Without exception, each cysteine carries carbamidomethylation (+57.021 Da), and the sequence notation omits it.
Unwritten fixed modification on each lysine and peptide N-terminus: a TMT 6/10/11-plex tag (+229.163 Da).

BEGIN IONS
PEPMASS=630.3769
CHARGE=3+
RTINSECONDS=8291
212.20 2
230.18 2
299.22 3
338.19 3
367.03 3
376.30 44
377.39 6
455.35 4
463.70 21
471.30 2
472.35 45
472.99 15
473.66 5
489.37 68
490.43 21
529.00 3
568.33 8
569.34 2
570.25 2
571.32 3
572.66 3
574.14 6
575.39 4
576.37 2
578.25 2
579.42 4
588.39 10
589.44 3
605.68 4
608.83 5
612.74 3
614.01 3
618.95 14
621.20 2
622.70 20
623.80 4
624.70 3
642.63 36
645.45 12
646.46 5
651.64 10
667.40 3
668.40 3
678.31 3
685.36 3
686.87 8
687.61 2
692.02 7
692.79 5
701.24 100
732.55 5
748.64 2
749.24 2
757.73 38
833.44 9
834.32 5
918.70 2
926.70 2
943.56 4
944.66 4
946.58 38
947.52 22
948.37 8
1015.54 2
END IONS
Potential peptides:
1. LVEFDLPNSGVLK | 0.99
Mods: only the fixed ones
Formula: C82[13C]8H147N17[15N]2O24
Monoisotopic mass: 1888.1075 Da
Mass error: +0.7 ppm
Intensity explained: 77%
Bonds covered: 8 of 12
From protein: Flagellar associated protein (PAPYR_10149, A0ABQ8U6K7)
Measured neutral mass: 1888.109 Da
What each peak is: y1 +K = 376.30, y2 +L = 489.37, y3 +V = 588.39, y4 +G = 645.45, y5 +S = 732.55, y7 +PN = 943.56, y7++ = 472.35, y8++ +L = 529.00, b3 +LVE = 571.32, b5 +FD = 833.44, b6 +L = 946.58, b8++ +PN = 579.42, b9++ +S = 622.70, b10++ +G = 651.64, b11++ +V = 701.24, b12++ +L = 757.73, b10-H2O++ = 642.63, y7-NH3++ or y7-H2O++ = 463.70, y1 iso1 = 377.39, y2 iso1 = 490.43, y3 iso1 = 589.44, y4 iso1 = 646.46, b5 iso1 = 834.32, b6 iso1 = 947.52

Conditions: The sample was prepared from Paratrimastix pyriformis. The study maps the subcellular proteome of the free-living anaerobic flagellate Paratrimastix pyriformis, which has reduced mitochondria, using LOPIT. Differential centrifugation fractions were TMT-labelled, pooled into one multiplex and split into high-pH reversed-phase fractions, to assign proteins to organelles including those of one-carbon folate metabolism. The sample: material: cells; tmt channels: differential centrifugation subcellular fractions (LOPIT). Peptides were produced with trypsin as the protease. The instrument in this experiment was Orbitrap Fusion; ions were fragmented by CID. Fragment tolerance: 0.5 m/z.